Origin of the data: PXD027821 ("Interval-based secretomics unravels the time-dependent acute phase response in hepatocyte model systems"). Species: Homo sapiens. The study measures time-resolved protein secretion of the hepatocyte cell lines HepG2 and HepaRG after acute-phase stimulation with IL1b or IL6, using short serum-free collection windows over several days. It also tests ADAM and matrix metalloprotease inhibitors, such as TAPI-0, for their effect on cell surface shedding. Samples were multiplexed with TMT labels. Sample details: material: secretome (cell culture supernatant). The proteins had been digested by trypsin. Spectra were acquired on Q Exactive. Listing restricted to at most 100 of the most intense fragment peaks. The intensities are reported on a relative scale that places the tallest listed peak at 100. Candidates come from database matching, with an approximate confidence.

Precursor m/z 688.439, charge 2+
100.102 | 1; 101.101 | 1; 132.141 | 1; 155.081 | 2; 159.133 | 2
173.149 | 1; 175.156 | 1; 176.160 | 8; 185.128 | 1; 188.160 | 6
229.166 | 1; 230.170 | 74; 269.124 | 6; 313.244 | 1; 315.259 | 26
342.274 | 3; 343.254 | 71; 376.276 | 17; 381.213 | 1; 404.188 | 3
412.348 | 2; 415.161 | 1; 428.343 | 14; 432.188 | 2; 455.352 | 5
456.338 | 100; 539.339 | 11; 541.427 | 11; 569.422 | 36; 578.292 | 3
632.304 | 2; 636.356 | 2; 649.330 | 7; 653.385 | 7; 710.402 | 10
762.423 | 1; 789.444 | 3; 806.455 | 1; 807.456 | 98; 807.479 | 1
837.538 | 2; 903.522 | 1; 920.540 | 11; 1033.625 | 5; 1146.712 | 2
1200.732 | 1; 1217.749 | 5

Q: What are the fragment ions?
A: 376.276 y1 +K(tmt), 539.339 y2 +Y, 653.385 y3 +N, 710.402 y4 +G, 807.456 y5 +P, 920.540 y6 +I, 1033.625 y7 +L, 343.254 b1 +(tmt)-L, 456.338 b2 +L, 569.422 b3 +I, 837.538 b6 +PGN, 636.356 y3-NH3, 903.522 y6-NH3, 315.259 a1, 428.343 a2, 541.427 a3, 155.081 int PG, 269.124 int PGN, 432.188 int PGNY, 230.170 cleaved tag

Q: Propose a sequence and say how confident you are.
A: (tmt)-LLIPGNYK(tmt)
Confidence in the match: 99%

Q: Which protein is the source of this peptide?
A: Carboxypeptidase E (CPE, P16870), residues 413 to 420.